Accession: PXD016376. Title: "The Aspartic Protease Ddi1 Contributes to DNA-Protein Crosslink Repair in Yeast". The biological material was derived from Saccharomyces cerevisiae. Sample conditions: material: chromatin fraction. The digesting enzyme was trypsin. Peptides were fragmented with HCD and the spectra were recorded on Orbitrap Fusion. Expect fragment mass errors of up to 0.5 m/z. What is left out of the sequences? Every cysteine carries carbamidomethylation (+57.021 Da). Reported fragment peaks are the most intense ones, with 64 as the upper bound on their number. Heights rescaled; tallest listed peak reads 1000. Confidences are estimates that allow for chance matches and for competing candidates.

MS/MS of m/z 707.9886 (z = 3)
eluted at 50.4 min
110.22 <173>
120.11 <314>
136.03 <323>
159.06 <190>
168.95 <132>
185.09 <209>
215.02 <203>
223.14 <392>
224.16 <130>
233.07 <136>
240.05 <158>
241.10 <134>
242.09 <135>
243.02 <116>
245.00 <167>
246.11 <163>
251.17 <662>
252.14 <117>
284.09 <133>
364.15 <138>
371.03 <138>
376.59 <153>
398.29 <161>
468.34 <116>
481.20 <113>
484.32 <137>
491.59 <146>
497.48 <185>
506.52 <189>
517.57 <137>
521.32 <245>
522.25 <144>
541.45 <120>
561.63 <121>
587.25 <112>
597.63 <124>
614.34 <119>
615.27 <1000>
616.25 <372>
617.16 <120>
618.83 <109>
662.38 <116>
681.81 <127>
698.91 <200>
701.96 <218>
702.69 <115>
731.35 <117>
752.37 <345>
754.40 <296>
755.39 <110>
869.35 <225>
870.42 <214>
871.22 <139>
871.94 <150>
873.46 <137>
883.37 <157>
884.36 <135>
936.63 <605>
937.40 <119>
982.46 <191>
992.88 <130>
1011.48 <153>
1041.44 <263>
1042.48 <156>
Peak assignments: 120.11 immonium F, 159.06 immonium W, 185.09 y1, 223.14 a2, 251.17 b2, 364.15 b3-18, 615.27 y4, 616.25 y4+i, 752.37 y5, 754.40 b12(2+), 869.35 b7, 883.37 y6, 936.63 y14(2+), 982.46 b8, 992.88 y15(2+), 1011.48 y7
Peptide call: HLMNDEELEQMHPWFR[Label:13C(6)15N(4)]
Certainty: confident, 99%
Chemical formula: C87[13C]6H134N22[15N]4O27S2
Calculated monoisotopic mass: 2120.9436 Da
Precursor error: +0.2 ppm
Intensity explained: 43%
Backbone bonds with an ion: 9 of 15
Protein's organism: Saccharomyces cerevisiae